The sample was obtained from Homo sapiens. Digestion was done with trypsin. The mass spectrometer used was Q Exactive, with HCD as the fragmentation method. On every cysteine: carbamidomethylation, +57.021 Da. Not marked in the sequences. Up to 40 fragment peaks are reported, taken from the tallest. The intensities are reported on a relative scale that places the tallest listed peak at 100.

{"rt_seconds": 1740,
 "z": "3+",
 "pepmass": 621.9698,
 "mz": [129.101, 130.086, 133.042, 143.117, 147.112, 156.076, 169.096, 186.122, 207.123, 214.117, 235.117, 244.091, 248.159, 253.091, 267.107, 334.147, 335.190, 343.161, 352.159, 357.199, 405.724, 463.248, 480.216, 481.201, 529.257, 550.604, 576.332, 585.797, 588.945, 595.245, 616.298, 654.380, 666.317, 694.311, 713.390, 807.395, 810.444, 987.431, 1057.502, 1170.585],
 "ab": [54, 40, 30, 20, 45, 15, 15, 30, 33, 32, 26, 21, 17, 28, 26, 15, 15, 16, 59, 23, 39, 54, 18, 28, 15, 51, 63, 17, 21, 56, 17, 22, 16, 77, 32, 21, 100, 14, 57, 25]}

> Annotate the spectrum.
147.112	y1
248.159	y2
335.190	y3
463.248	y5
576.332	y6
713.390	y7
357.199	y7++
810.444	y8
405.724	y8++
1057.502	y10
529.257	y10++
1170.585	y11
585.797	y11++
550.604	y15+++
588.945	y16+++
352.159	b3
481.201	b4
595.245	b5
694.311	b6
807.395	b7
129.101	y1-H2O
130.086	y1-NH3
334.147	b3-H2O
666.317	a6
616.298	prec-NH3+++
186.122	int. NV-CO
207.123	int. PH-CO
214.117	int. NV
235.117	int. PH
244.091	int. EN
253.091	int. DH
267.107	int. HE
343.161	int. ENV
480.216	int. HENV
133.042	imm. C(cam)

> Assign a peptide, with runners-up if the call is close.
  VDHENVISCPHLGASTK - 0.99